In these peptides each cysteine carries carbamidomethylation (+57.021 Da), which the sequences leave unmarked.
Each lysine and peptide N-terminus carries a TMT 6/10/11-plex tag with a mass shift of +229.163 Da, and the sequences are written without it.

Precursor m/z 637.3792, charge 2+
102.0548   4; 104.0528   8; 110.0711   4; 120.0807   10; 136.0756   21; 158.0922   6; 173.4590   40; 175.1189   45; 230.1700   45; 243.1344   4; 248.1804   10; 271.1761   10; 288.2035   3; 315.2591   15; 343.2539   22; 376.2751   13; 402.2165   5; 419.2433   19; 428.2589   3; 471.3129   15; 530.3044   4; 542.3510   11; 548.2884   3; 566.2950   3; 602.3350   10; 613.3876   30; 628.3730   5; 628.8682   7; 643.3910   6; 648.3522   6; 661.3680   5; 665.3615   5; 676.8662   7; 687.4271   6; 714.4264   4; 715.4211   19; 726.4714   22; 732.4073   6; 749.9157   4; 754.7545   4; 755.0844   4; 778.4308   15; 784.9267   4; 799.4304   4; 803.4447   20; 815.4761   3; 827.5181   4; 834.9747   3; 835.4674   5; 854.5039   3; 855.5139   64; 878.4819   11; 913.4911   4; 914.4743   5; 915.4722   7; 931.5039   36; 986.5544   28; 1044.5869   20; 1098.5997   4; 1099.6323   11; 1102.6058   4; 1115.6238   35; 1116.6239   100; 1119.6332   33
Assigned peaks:
175.12 y1
288.20 y2
419.24 y3
548.29 y4
661.37 y5
732.41 y6
803.44 y7
931.50 y8
343.25 b1
471.31 b2
542.35 b3
613.39 b4
726.47 b5
855.51 b6
986.55 b7
1099.63 b8
158.09 y1-NH3
271.18 y2-NH3
402.22 y3-NH3
913.49 y8-H2O
914.47 y8-NH3
315.26 a1
827.52 a6
628.37 prec-H2O++
628.87 prec-NH3++
243.13 internal-LE
102.05 immonium E
104.05 immonium M
230.17 tag ion
Candidates:
1. LQAALEMLR (99%)
Modified residues: only the fixed ones
Precursor mass error: +0.9 ppm
Protein's organism: Homo sapiens
Precursor neutral mass: 1272.744 Da
Residues whose order the peaks leave open: none

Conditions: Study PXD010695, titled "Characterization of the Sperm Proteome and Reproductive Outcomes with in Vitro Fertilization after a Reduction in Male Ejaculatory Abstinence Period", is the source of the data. Sample from Homo sapiens. Conditions of this sample: material: sperm from semen; clinical group: normal. enzyme=trypsin. Acquisition details: instrument Orbitrap Fusion, fragmentation HCD.